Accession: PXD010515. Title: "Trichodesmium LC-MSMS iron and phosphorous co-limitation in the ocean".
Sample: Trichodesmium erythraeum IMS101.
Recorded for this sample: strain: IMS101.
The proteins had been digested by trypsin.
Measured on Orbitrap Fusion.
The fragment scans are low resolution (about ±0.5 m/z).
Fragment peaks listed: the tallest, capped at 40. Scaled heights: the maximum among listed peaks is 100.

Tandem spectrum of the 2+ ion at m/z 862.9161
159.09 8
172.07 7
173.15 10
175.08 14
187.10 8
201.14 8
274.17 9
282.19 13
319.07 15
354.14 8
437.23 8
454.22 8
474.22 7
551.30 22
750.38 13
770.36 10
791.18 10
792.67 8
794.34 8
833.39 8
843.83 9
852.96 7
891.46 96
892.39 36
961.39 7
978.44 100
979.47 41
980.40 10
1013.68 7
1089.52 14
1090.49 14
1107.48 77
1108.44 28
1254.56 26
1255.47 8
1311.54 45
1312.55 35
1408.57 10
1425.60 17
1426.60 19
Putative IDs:
  VSINGFESPNENYVR (very high, 99%)
Formula: C75H113N21O26 | Calculated monoisotopic mass: 1723.8166 Da | Precursor mass error: +0.6 ppm | Intensity explained: 83% | Precursor neutral mass: 1723.818 Da
Fragment annotation:
159.09 8 a_2
172.07 7 ?
173.15 10 ?
175.08 14 y_1
187.10 8 b_2
201.14 8 ?
274.17 9 y_2
282.19 13 b_3-18
319.07 15 ?
354.14 8 ?
437.23 8 y_3
454.22 8 b_5-17
474.22 7 ?
551.30 22 y_4
750.38 13 ?
770.36 10 y_13^2+
791.18 10 ?
792.67 8 ?
794.34 8 y_6
833.39 8 ?
843.83 9 ?
852.96 7 ?
891.46 96 y_7
892.39 36 y_7 isotope
961.39 7 y_8-17
978.44 100 y_8
979.47 41 y_8 isotope
980.40 10 ?
1013.68 7 ?
1089.52 14 y_9-18
1090.49 14 ?
1107.48 77 y_9
1108.44 28 y_9 isotope
1254.56 26 y_10
1255.47 8 y_10 isotope
1311.54 45 y_11
1312.55 35 y_11 isotope
1408.57 10 y_12-17
1425.60 17 y_12
1426.60 19 y_12 isotope